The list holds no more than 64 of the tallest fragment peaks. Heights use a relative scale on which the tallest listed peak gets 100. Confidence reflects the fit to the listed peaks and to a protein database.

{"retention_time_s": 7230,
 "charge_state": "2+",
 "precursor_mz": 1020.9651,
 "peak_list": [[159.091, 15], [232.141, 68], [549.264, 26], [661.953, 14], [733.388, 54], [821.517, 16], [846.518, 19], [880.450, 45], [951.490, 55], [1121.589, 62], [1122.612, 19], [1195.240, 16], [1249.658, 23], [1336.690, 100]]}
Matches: {"NSDSDWSQVAAFALTTDGR": "90%"}
Modified residues: none | Formula: C86H129N25O33 | Calculated monoisotopic mass: 2039.9185 Da | Bonds covered: 8 of 18 | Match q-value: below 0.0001
Peaks accounted for: 1336.690 y13, 232.141 y2, 1121.589 y11, 951.490 y9, 733.388 y7, 880.450 y8, 549.264 y5, 1249.658 y12, 159.091 imm W

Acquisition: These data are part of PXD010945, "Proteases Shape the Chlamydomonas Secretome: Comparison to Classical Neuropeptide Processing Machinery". Sample origin: Chlamydomonas reinhardtii. Recorded for this sample: material: soluble secretome of mating gametes; extract: SDS-PAGE gel slice, tryptic digest. The peptides come from proteins digested with trypsin. The experiment used Orbitrap Fusion as its mass spectrometer.